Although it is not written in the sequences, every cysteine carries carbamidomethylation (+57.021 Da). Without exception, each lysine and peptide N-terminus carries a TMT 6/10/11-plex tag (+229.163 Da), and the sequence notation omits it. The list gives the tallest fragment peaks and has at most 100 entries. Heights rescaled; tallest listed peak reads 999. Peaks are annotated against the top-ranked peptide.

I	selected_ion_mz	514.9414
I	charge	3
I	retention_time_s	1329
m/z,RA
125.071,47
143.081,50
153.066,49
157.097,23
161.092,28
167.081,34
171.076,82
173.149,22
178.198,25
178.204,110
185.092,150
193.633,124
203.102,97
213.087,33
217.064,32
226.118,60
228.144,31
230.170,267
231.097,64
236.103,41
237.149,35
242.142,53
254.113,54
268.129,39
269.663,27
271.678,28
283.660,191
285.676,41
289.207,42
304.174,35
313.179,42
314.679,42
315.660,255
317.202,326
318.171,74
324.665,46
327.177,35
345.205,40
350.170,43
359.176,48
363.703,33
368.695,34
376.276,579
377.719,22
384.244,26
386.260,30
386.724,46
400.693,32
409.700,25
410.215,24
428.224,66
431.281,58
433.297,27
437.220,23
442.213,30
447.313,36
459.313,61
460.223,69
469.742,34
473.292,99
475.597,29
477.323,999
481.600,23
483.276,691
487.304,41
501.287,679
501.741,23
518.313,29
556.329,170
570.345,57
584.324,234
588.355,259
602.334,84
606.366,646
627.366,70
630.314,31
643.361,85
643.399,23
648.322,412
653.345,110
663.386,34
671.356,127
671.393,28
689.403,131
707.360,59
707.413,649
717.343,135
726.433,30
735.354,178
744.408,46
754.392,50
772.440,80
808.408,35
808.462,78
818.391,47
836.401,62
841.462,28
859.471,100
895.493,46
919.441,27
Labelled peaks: 376.276: y1 | 477.323: y2 | 606.366: y3 | 707.413: y4 | 808.462: y5 | 895.493: y6 | 317.202: b1 | 501.287: b3 | 648.322: b4 | 735.354: b5 | 836.401: b6 | 459.313: y2-H2O | 588.355: y3-H2O | 689.403: y4-H2O | 345.205: y4-H2O++ | 483.276: b3-H2O | 584.324: b4-CH4SO | 630.314: b4-H2O | 671.356: b5-CH4SO | 717.343: b5-H2O | 818.391: b6-H2O | 919.441: b7-H2O | 289.207: a1 | 386.260: a2 | 473.292: a3 | 707.360: a5 | 808.408: a6 | 157.097: internal PS-CO | 167.081: internal PS-H2O | 185.092: internal PS | 203.102: internal TT | 213.087: internal TE-H2O | 231.097: internal TE | 230.170: tag ion
Peptide: SPSM[Oxidation]STTETK
Confidence: very strong, 99%
Modified residues: oxidation on M4; Elemental formula: C58[13C]8H113N13[15N]2O24S; Calculated mass: 1541.8013 Da; Precursor mass error: +0.7 ppm; Bonds covered: 8 of 9; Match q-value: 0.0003

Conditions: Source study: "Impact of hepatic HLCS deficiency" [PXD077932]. The sample derives from Mus musculus. Sample conditions: run type: fraction series; material: liver; genotype: Hlcs floxed; time: 24 h fasted; tmt mix: eGFP-injected control and iCre-injected Hlcs liver knockout; fraction: 18. The proteins underwent trypsin digestion. Instrument: Orbitrap Fusion Lumos, HCD.